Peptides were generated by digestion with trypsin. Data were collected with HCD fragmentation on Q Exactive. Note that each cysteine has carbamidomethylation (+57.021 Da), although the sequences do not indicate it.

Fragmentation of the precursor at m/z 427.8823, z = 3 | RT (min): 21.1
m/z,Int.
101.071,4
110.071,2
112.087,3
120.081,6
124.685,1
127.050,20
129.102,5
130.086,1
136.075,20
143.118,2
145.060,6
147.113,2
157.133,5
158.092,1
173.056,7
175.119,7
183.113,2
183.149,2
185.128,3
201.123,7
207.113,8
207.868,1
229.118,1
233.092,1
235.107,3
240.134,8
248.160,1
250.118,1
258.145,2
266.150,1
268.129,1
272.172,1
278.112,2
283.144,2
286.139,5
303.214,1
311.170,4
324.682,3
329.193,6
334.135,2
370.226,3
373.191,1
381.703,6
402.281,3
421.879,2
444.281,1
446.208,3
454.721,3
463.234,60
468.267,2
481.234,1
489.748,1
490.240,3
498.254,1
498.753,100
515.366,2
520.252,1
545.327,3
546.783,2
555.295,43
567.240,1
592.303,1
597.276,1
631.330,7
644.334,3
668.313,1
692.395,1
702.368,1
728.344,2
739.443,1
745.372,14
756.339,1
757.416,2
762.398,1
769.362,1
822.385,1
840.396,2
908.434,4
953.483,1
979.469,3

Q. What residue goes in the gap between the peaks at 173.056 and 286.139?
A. Taking the difference yields 113.083, in agreement with leucine or isoleucine (L/I), residue mass 113.084.

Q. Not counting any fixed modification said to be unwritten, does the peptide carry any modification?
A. Negative.

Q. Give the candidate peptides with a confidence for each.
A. GDLAYNYRGPR
Confidence: 0.99

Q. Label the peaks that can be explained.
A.
immonium R-NH3 112.087
immonium Y 136.075
a2 145.060
int(LA-CO) 157.133
y1-NH3 158.092
b2 173.056
y1 175.119
int(LA) 185.128
int(DL-CO) 201.123
int(AY-CO) 207.113
int(DL) 229.118
int(AY) 235.107
int(YN-CO) 250.118
a3 258.145
b3-H2O 268.129
y2 272.172
int(YN) 278.112
b3 286.139
y5 2+ 324.682
y3 329.193
y6-NH3 2+ 373.191
y6 2+ 381.703
prec-H2O 3+ 421.879
y7-NH3 2+ 454.721
y7 2+ 463.234
y4-NH3 468.267
y8-NH3 2+ 490.240
y8 2+ 498.753
y9-NH3 2+ 546.783
y9 2+ 555.295
int(YNYR) 597.276
y5-NH3 631.330
y6-NH3 745.372
y6 762.398
y7-NH3 908.434
y8-NH3 979.469

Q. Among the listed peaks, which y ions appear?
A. y1, y2, y3, y5, y6, y7, y8 and y9.